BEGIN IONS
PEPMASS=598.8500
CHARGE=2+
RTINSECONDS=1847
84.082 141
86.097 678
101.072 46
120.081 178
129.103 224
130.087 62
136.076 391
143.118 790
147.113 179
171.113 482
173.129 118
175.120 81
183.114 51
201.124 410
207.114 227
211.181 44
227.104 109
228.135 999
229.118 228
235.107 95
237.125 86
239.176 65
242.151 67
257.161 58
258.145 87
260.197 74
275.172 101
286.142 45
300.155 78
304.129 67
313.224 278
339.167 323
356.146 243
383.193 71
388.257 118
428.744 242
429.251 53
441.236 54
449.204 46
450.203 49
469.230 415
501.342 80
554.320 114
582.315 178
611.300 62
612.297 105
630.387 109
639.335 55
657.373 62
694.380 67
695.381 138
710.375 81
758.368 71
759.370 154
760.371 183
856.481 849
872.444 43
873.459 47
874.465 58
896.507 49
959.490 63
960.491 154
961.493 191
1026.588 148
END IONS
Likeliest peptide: AVGLPEELIQK, firm
Modified residues: none
Theoretical neutral mass: 1195.6812 Da
Mass error: +3.5 ppm
Share of listed intensity explained: 59%
Backbone bonds with an ion: 8 of 10
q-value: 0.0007
Order not fixed by the main ion series: A1-V2, P5-E6
Labelled peaks: immonium K-NH3 (84.082); immonium L/I (86.097); immonium Q (101.072); y1-H2O (129.103); y1-NH3 (130.087); a2 (143.118); y1 (147.113); b2 (171.113); internal PE (227.104); b3 (228.135); internal IQ (242.151); y2-H2O (257.161); y2-NH3 (258.145); y2 (275.172); internal PEE (356.146); y3 (388.257); y7++ (428.744); internal LPEE (469.230); y4 (501.342); y10-H2O++ (554.320); internal PEELI (582.315); y5 (630.387); internal PEELIQ (710.375); y7 (856.481); y9 (1026.588)

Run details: Source species: Ursus arctos arctos. EDTA plasma denatured with deoxycholate, reduced, alkylated, 50K MWCO filtration, permeate trypsin digested, StageTip desalted; nanoLC (C18, 60 min gradient) Q Exactive HF, data-dependent top-20 HCD, positive mode. Conditions of this sample: material: blood plasma (EDTA); extract: 50K MWCO filter permeate. Enzymatic digestion was performed using trypsin. Fragmentation by HCD; spectra measured on Q Exactive HF.